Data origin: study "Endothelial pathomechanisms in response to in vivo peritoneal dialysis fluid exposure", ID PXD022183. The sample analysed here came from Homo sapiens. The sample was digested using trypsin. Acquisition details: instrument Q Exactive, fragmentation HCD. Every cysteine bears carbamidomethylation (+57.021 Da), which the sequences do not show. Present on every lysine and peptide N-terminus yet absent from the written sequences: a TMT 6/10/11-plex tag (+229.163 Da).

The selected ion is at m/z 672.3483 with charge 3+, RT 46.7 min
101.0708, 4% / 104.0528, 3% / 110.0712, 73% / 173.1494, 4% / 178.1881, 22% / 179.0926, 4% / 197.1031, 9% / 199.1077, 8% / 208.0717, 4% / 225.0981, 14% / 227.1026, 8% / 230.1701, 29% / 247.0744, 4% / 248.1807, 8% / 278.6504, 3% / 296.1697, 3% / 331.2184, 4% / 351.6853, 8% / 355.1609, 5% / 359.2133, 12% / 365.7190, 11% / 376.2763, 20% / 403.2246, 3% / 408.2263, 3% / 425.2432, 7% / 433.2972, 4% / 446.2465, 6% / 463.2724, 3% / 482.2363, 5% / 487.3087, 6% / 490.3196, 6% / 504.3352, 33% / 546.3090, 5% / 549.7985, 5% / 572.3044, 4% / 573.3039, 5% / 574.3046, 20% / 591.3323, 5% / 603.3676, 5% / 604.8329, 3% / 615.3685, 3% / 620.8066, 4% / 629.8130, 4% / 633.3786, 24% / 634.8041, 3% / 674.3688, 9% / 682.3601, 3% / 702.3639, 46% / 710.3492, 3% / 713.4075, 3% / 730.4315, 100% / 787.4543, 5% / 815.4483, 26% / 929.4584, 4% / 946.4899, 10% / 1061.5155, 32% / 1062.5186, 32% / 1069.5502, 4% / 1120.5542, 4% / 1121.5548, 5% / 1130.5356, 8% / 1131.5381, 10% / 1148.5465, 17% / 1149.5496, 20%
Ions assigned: Q immonium (101.0708); M immonium (104.0528); H immonium (110.0712); internal SH-CO (197.1031); internal PE-CO (199.1077); internal SH (225.0981); internal PE (227.1026); intact tag (230.1701); internal MD (247.0744); a1 (331.2184); internal PEQ (355.1609); b1 (359.2133); y4^2+ (365.7190); y1 (376.2763); y5-H2O^2+ (425.2432); b2 (446.2465); y2-NH3 (487.3087); y2 (504.3352); a3 (546.3090); b3 (574.3046); y3-H2O (615.3685); y3 (633.3786); a4 (674.3688); b4 (702.3639); y4-NH3 (713.4075); y4 (730.4315); a5 (787.4543); b5 (815.4483); b6-NH3 (929.4584); b6 (946.4899); b7 (1061.5155); b7 isotope (1062.5186); y7 (1069.5502); a8 (1120.5542); b8-H2O (1130.5356); b8-H2O isotope (1131.5381); b8 (1148.5465); b8 isotope (1149.5496)
Putative peptide: ESQQLMDSHPEQK
Probability correct: 0.99
Modified residues: only the fixed ones | Monoisotopic mass: 2014.0195 Da | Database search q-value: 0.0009 | Protein: Spectrin beta chain, erythrocytic (SPTB, P11277) | Order not fixed by the main ion series: none